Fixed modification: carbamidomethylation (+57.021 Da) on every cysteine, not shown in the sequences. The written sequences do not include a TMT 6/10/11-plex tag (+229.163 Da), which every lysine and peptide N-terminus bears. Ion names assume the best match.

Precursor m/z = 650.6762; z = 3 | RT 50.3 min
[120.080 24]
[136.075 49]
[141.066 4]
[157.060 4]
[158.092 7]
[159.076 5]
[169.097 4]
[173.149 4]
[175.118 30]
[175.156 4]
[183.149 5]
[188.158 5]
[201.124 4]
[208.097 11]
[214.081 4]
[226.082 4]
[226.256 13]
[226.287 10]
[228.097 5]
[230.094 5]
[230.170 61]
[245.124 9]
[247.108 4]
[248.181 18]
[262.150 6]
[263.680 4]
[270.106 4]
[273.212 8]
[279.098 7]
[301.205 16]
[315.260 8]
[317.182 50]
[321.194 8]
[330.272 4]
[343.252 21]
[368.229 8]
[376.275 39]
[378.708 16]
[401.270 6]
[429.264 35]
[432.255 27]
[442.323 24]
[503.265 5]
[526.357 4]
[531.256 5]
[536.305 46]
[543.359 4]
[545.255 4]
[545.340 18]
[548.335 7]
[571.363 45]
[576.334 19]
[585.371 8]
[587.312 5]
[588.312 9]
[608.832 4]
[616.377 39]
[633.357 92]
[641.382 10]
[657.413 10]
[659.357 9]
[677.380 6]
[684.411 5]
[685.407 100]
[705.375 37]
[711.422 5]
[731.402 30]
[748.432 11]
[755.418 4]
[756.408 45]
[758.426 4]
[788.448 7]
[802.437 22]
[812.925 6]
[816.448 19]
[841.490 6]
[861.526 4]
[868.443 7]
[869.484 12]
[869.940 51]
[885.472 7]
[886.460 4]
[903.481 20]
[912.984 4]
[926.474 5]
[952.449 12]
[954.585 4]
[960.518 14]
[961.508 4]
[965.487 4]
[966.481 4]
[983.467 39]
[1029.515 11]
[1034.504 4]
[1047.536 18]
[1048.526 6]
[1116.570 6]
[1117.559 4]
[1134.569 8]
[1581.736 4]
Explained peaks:
175.118: y1
262.150: y2
432.255: y4
545.340: y5
616.377: y6
731.402: y7
802.437: y8
960.518: y10
1134.569: y12
343.252: b1
442.323: b2
571.363: b3
685.407: b4
816.448: b5
903.481: b6
1047.536: b8
158.092: y1-NH3
245.124: y2-NH3
1116.570: y12-H2O
1117.559: y12-NH3
885.472: b6-H2O
886.460: b6-NH3
1029.515: b8-H2O
315.260: a1
657.413: a4
788.448: a5
230.170: tag ion
Proposed sequence: LVENMSSGTADALGLSR
P(correct): 99%
Next best: -
Modifications: only the fixed ones | Elemental formula: C78[13C]4H141N22[15N]O29S | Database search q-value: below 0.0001 | Protein's organism: Homo sapiens | Precursor neutral mass: 1949.007 Da | Order taken from the database: G14-L15

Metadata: Taxon: Homo sapiens. Experimental condition: strain: SaOS-2; material: osteosarcoma cells; tmt mix: MST4 overexpression and empty vector control, three replicates each. Proteolysis: trypsin. The instrument was Orbitrap Fusion, and the fragmentation method was HCD.